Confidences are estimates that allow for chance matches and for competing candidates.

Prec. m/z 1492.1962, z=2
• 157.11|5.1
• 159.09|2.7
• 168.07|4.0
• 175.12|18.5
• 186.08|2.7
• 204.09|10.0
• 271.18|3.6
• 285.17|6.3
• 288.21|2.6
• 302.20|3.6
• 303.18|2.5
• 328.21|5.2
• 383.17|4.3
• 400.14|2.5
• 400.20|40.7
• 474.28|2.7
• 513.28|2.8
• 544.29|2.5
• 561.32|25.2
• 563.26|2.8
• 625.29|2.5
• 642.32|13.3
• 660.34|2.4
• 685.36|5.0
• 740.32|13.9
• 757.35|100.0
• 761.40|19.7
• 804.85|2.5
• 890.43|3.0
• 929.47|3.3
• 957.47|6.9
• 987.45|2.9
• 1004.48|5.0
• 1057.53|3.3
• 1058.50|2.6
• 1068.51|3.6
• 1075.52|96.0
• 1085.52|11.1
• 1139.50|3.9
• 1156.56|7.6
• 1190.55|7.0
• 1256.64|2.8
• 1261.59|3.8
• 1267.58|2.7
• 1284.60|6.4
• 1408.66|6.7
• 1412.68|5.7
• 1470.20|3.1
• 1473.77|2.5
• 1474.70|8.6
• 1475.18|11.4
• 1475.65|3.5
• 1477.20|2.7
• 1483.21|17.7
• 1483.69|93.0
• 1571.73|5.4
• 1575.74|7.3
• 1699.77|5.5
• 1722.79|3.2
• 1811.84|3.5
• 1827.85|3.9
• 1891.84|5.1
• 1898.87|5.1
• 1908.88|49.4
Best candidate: RQDLEDSLQAQQYFADANEAESWLR (99%)
Modified residues: none; Monoisotopic mass: 2982.3744 Da; Error: +1.2 ppm; Share of listed intensity explained: 88%; Bond coverage: 20 of 24; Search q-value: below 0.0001; Organism: Zalophus californianus; Measured neutral mass: 2982.378 Da
What each peak is:
157.11,y1-H2O
159.09,imm. W
175.12,y1
271.18,y2-NH3
285.17,b2
288.21,y2
383.17,b3-NH3
400.20,b3
513.28,b4
544.29,y4-NH3
561.32,y4
625.29,b5-NH3
642.32,b5
740.32,b6-NH3
757.35,b6
761.40,y6
890.43,y7
929.47,a8
957.47,b8
987.45,y8-NH3
1004.48,y8
1057.53,a9
1058.50,y9-NH3
1068.51,b9-NH3
1075.52,y9
1085.52,b9
1156.56,b10
1190.55,y10
1261.59,y11
1267.58,b11-NH3
1284.60,b11
1408.66,y12
1412.68,b12
1483.21,prec-H2O^2+
1483.69,prec-NH3^2+
1571.73,y13
1575.74,b13
1699.77,y14
1722.79,b14
1827.85,y15
1891.84,b16-NH3
1898.87,y16
1908.88,b16

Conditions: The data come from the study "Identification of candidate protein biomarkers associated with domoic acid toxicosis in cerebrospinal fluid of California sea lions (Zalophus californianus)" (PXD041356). The sample originates from Zalophus californianus. Post-mortem CSF (100 µg protein) lysed in SDS/TEAB, reduced with DTT, alkylated with chloroacetamide, S-Trap trypsin digestion, C18 cleanup; nano-LC C18 65 min gradient on Orbitrap Fusion Lumos, positive mode, DDA with HCD. Sample conditions: material: cerebrospinal fluid; setting: stranded animals in rehabilitation, collected post-mortem. The enzyme used for digestion was trypsin. What were the spectra measured on? Orbitrap Fusion Lumos.